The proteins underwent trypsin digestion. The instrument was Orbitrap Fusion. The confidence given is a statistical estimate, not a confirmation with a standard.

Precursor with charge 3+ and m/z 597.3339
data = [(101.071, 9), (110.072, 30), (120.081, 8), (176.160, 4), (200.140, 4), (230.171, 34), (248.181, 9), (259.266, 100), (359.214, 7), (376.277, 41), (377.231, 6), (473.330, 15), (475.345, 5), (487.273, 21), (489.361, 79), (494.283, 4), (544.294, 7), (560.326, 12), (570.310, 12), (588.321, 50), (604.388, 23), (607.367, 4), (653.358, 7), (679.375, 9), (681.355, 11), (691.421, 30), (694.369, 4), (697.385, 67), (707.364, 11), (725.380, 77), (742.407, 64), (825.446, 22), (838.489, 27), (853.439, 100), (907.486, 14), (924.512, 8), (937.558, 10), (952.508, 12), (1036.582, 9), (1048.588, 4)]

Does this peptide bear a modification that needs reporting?
Yes, specifically a TMT 6/10/11-plex tag on the N-terminus, deamidation on N9 and a TMT 6/10/11-plex tag on K11.

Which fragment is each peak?
101.071 -> imm Q, 110.072 -> imm H, 120.081 -> imm F, 230.171 -> whole tag, 359.214 -> b(1)+, 376.277 -> y(1)+, 487.273 -> b(2)+, 489.361 -> y(2)+, 560.326 -> a(3)+, 570.310 -> b(3)-H2O+, 588.321 -> b(3)+, 604.388 -> y(3)+, 691.421 -> y(4)+, 697.385 -> a(4)+, 707.364 -> b(4)-H2O+, 725.380 -> b(4)+, 825.446 -> a(5)+, 838.489 -> y(5)+, 853.439 -> b(5)+, 924.512 -> a(6)+, 937.558 -> y(6)+, 952.508 -> b(6)+, 1048.588 -> y(7)-NH3+

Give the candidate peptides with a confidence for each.
[TMT6plex]-EQTHQVFSN[Deamidated]LK[TMT6plex] [0.99]